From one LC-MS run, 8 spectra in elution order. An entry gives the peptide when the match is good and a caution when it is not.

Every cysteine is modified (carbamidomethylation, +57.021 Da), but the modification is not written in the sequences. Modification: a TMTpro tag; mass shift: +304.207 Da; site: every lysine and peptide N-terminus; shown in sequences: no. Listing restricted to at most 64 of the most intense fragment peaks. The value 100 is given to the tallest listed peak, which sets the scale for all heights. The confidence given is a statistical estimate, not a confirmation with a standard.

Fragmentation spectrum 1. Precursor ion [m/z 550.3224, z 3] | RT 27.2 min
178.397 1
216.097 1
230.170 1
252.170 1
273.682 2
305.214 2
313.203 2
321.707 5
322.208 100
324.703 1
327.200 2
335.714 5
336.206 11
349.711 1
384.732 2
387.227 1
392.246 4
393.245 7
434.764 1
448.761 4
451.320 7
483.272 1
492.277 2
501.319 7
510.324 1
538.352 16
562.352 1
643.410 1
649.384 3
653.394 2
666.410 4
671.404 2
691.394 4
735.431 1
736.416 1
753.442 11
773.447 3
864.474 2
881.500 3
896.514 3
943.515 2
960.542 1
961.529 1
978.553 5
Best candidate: SLS(-18.01)PPQSQSK
Match probability: 0.85
Other possibilities: -
Formula: C60[13C]14H123N15[15N]4O22; Theoretical neutral mass: 1647.9441 Da; Share of listed intensity explained: 29%; Bonds covered: 7 of 9; Source protein: BAR/IMD domain-containing adapter protein 2 (BAIAP2, Q9UQB8); Taxon: Homo sapiens; Residues the ladder does not order: L2-P4
Fragment annotation: 538.352 = y2; 753.442 = y4; 451.320 = y1; 978.553 = y6; 666.410 = y3; 392.246 = b1; 896.514 = b6; 881.500 = y5; 649.384 = y3-NH3; 864.474 = y5-NH3; 671.404 = b4; 653.394 = b4-H2O; 305.214 = whole tag; 643.410 = a4; 324.703 = y3-H2O^2; 735.431 = y4-H2O; 961.529 = y6-NH3; 960.542 = y6-H2O; 736.416 = y4-NH3

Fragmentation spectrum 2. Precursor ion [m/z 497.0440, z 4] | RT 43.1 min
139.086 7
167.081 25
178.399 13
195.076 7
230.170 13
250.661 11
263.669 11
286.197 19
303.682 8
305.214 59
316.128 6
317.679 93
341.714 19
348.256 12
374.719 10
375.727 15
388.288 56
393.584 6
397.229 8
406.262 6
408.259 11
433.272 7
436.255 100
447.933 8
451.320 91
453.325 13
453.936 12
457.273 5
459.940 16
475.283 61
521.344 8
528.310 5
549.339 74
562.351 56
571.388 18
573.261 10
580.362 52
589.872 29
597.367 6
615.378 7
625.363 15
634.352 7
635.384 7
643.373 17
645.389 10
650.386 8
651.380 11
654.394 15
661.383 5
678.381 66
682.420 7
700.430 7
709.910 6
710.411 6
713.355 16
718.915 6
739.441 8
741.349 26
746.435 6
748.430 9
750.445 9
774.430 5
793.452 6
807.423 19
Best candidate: MLEEKS(-18.01)PEK
Match probability: 0.85
Other possibilities: -
Formula: C70[13C]21H152N14[15N]6O25S; Theoretical neutral mass: 1984.1485 Da; Share of listed intensity explained: 51%; Bonds covered: 7 of 8; Source protein: Microtubule-associated protein 1A (MAP1A, P78559); Taxon: Homo sapiens; Residues the ladder does not order: S6-P7
Fragment annotation: 436.255 = b1; 451.320 = y1; 549.339 = b2; 678.381 = b3; 305.214 = whole tag; 562.351 = y2-H2O; 580.362 = y2; 589.872 = y5^2; 167.081 = internal S(-18.01)P; 807.423 = b4; 654.394 = y6^2; 408.259 = a1; 645.389 = y6-H2O^2; 650.386 = a3; 521.344 = a2; 139.086 = internal S(-18.01)P-CO; 710.411 = y7-H2O^2+i; 718.915 = y7^2; 709.910 = y7-H2O^2; 746.435 = y4; 393.584 = y5^3

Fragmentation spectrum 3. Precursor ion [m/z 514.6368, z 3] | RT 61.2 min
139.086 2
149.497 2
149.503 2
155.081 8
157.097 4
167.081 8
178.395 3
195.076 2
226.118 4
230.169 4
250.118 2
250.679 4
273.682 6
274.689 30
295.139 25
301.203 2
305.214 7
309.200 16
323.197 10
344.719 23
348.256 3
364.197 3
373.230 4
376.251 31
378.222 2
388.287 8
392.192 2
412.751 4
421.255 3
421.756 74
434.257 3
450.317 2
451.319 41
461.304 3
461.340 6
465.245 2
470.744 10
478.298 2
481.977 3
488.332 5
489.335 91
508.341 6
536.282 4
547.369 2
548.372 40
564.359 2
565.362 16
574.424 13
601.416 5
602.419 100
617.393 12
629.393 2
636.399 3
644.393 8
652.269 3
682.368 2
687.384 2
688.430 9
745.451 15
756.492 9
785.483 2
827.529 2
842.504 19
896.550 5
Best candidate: ALLPGAS(+79.97)PK
Match probability: 0.99
Other possibilities: -
Formula: C55[13C]14H119N12[15N]4O20P; Theoretical neutral mass: 1540.8875 Da; Share of listed intensity explained: 77%; Bonds covered: 7 of 8; Source protein: CapZ-interacting protein (RCSD1, Q6JBY9); Taxon: Homo sapiens; Specificity: one end was not made by the enzyme; Residues the ladder does not order: P4-G5
Fragment annotation: 602.419 = b3; 489.335 = b2; 421.756 = y6-H3PO4^2; 451.319 = y1; 548.372 = y2; 376.251 = b1; 274.689 = y2^2; 344.719 = y4-H3PO4^2; 842.504 = y6-H3PO4; 309.200 = y3-H3PO4^2; 745.451 = y5-H3PO4; 574.424 = a3; 617.393 = y3-H3PO4; 470.744 = y6^2; 688.430 = y4-H3PO4; 756.492 = b5; 155.081 = internal PG; 305.214 = whole tag; 461.340 = a2; 896.550 = b7-H3PO4; 373.230 = y5-H3PO4^2; 226.118 = internal PGA; 348.256 = a1; 481.977 = precursor-H3PO4^3; 827.529 = b6; 478.298 = y7-H3PO4^2

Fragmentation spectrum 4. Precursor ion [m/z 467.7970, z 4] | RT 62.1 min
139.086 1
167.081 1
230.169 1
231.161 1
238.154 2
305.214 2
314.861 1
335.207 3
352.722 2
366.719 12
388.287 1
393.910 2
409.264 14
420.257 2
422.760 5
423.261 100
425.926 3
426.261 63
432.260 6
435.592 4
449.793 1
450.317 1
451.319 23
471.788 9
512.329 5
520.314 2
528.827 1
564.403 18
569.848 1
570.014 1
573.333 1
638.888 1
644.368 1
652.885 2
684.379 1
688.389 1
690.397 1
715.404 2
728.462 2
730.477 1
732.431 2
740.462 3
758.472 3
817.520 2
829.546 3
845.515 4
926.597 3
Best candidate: REAALPPVS(-18.01)PLK
Match probability: 0.90
Other possibilities: -
Formula: C74[13C]14H148N18[15N]4O21; Theoretical neutral mass: 1867.1540 Da; Share of listed intensity explained: 60%; Bonds covered: 8 of 11; Source protein: Eukaryotic translation initiation factor 4 gamma 1 (EIF4G1, Q04637); Taxon: Homo sapiens; Residues the ladder does not order: E2-A4, S9-P10
Fragment annotation: 423.261 = b5^2; 451.319 = y1; 564.403 = y2; 366.719 = b4^2; 471.788 = b6^2; 512.329 = y7^2; 845.515 = b5; 829.546 = y5; 926.597 = y6; 520.314 = b7^2; 305.214 = whole tag; 817.520 = a5; 652.885 = b10^2; 732.431 = b4; 715.404 = b4-NH3; 167.081 = internal S(-18.01)P; 139.086 = internal S(-18.01)P-CO; 569.848 = b8^2; 231.161 = b1^2; 730.477 = y4; 644.368 = b3-NH3; 573.333 = b2-NH3

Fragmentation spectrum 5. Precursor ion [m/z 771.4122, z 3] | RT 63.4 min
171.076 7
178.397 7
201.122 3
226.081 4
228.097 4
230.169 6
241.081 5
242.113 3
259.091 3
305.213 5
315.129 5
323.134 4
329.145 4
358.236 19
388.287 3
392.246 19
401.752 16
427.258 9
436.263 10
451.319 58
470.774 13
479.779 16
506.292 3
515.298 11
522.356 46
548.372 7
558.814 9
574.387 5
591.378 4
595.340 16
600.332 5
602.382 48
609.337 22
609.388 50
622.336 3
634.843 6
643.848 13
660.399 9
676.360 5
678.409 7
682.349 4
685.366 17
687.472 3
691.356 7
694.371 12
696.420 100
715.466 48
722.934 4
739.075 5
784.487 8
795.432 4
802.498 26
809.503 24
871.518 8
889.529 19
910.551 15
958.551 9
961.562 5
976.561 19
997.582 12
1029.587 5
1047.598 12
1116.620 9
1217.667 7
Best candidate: SPILSSSAS(+79.97)TSTLSSAK
Match probability: 0.75
Other possibilities: SPILSSS(+79.97)ASTSTLSSAK (0.15)
Positional isomers that this scan does not fully resolve.
Source protein: Testis-expressed protein 2 (TEX2, Q8IWB9); Taxon: Homo sapiens
Fragment annotation for the first candidate: 696.420 = y4; 451.319 = y1; 609.388 = y3; 715.466 = b4; 602.382 = b3; 522.356 = y2; 802.498 = b5; 809.503 = y5; 976.561 = b7; 392.246 = b1; 889.529 = b6; 910.551 = y6; 1047.598 = b8; 997.582 = y7; 1116.620 = b9-H3PO4; 958.551 = b7-H2O; 871.518 = b6-H2O; 784.487 = b5-H2O; 1217.667 = b10-H3PO4; 678.409 = y4-H2O; 1029.587 = b8-H2O; 305.213 = whole tag; 574.387 = a3; 591.378 = y3-H2O; 687.472 = a4; 201.122 = internal LS

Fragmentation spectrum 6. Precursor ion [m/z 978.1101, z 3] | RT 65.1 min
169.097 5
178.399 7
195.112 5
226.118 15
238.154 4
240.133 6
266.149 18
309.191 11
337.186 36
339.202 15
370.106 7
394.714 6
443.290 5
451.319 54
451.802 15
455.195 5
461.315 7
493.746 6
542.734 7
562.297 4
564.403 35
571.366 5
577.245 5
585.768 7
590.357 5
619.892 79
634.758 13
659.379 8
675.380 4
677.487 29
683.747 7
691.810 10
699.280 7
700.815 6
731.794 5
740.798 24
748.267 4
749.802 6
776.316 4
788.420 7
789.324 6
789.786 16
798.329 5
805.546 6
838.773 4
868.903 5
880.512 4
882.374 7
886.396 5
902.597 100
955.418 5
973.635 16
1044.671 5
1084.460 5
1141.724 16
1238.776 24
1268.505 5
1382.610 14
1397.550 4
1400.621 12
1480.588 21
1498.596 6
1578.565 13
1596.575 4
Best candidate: RES(+79.97)ES(+79.97)ES(+79.97)DETPPAAPQLIK
Match probability: 0.95
Other possibilities: -
Formula: C103[13C]14H195N26[15N]4O50P3; Theoretical neutral mass: 2931.3202 Da; Share of listed intensity explained: 70%; Bonds covered: 12 of 18; Source protein: H/ACA ribonucleoprotein complex subunit DKC1 (DKC1, O60832); Taxon: Homo sapiens; Residues the ladder does not order: S3-E4, S5-T10
Fragment annotation: 902.597 = y5; 619.892 = y9^2; 451.319 = y1; 337.186 = internal PPAA; 564.403 = y2; 677.487 = y3; 1238.776 = y9; 266.149 = internal PPA; 973.635 = y6; 1141.724 = y8; 226.118 = internal PQ; 451.802 = y5^2; 339.202 = internal PQL; 659.379 = b3-H3PO4; 542.734 = b6-H3PO4^2; 683.747 = b8-H3PO4^2; 788.420 = b4-H3PO4; 461.315 = b1; 805.546 = y4; 394.714 = b4-H3PO4^2; 240.133 = internal PAA; 1044.671 = y7; 886.396 = b4; 169.097 = internal PA; 571.366 = y8^2; 590.357 = b2; 1084.460 = b6-H3PO4; 195.112 = internal PP; 955.418 = b5-H3PO4; 443.290 = y5-NH3^2; 748.267 = b9-H3PO4^2; 1596.575 = b10-H3PO4; 562.297 = internal PPAAPQ; 838.773 = b10-H2O^2

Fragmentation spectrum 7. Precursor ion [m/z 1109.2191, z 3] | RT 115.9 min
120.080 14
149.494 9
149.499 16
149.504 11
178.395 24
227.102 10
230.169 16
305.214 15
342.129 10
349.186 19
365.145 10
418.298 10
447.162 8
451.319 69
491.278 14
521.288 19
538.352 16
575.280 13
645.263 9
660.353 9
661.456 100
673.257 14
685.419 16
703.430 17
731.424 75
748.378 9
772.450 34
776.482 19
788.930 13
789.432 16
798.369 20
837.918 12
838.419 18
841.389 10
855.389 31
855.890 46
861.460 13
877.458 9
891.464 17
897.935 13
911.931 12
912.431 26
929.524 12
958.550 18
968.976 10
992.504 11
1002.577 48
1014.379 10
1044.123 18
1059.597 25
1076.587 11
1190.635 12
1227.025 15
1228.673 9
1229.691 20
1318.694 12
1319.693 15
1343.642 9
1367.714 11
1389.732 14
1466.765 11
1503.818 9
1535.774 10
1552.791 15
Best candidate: ADQELMTYSHDN(+0.98)IICGITSVSFSK
Match probability: 0.70
Other possibilities: ADQELMTYSHDNIICGITSVSFSK picked at isotope +1 (0.05)
Deamidation and a 13C precursor both add about 1 Da.
Fragment annotation for the first candidate: 451.319 = y1; 855.890 = b12^2; 772.450 = y4; 912.431 = b13^2; 1059.597 = y7; 798.369 = b11^2; 958.550 = y6; 685.419 = y3; 538.352 = y2; 305.214 = whole tag; 1389.732 = y10; 120.080 = Imm-F; 491.278 = b2; 861.460 = b5; 992.504 = b6; 748.378 = b4; 1343.642 = b9

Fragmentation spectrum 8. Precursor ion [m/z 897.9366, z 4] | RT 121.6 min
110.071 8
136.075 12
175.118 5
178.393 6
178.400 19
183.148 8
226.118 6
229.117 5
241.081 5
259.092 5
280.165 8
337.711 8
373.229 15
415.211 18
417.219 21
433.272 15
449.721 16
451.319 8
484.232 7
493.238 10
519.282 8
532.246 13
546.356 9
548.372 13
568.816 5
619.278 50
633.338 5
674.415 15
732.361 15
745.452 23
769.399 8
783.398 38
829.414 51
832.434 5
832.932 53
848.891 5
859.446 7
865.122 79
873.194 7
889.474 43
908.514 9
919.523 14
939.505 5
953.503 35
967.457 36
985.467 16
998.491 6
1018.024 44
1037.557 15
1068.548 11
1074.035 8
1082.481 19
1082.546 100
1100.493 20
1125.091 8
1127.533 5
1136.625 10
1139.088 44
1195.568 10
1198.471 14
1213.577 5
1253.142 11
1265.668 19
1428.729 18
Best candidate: QLQAYEVEYHVLQEELIDSS(+79.97)PLSDNQR picked at isotope +1
Match probability: 0.98
Other possibilities: -
Formula: C147[13C]7H241N38[15N]2O56P; Theoretical neutral mass: 3586.7153 Da; Share of listed intensity explained: 71%; Bonds covered: 24 of 26; Source protein: TBC1 domain family member 1 (TBC1D1, Q86TI0); Taxon: Homo sapiens; Residues the ladder does not order: S19-S20, N25-Q26
Fragment annotation: 1082.546 = b15^2; 832.932 = b11^2; 829.414 = y7; 619.278 = y5; 1018.024 = b14^2; 1139.088 = b16^2; 889.474 = b12^2; 783.398 = b10^2; 953.503 = b13^2; 745.452 = b4; 417.219 = y3; 1100.493 = y10-H3PO4; 1265.668 = b8; 1428.729 = b9; 415.211 = y7^2; 449.721 = y8-H3PO4^2; 985.467 = y9-H3PO4; 1037.557 = b6; 674.415 = b3; 433.272 = b1; 732.361 = y6; 1198.471 = y10; 532.246 = y4; 136.075 = Imm-Y; 1253.142 = b18^2; 493.238 = y9-H3PO4^2; 1136.625 = b7; 908.514 = b5; 546.356 = b2; 1074.035 = b15-NH3^2; 110.071 = Imm-H; 873.194 = precursor-H3PO4^4; 175.118 = y1; 1213.577 = y11-H3PO4; 259.092 = internal EE; 241.081 = internal EE-H2O; 229.117 = internal EV

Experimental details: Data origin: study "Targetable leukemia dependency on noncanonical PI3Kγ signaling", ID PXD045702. organism=Homo sapiens. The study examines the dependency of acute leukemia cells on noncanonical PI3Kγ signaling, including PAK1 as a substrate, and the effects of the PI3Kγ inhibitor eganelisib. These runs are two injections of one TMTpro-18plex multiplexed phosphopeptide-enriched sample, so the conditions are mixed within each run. Urea lysis, reduction/alkylation, LysC/trypsin digestion, TMTpro-18plex labelling, Fe-NTA phosphopeptide enrichment (mini-phos), StageTip desalting; nanoLC on Accucore C18 column, Orbitrap Fusion Lumos with FAIMSpro, high-resolution MS2. Proteins were cut into peptides with trypsin. Instrument: Orbitrap Fusion Lumos, HCD.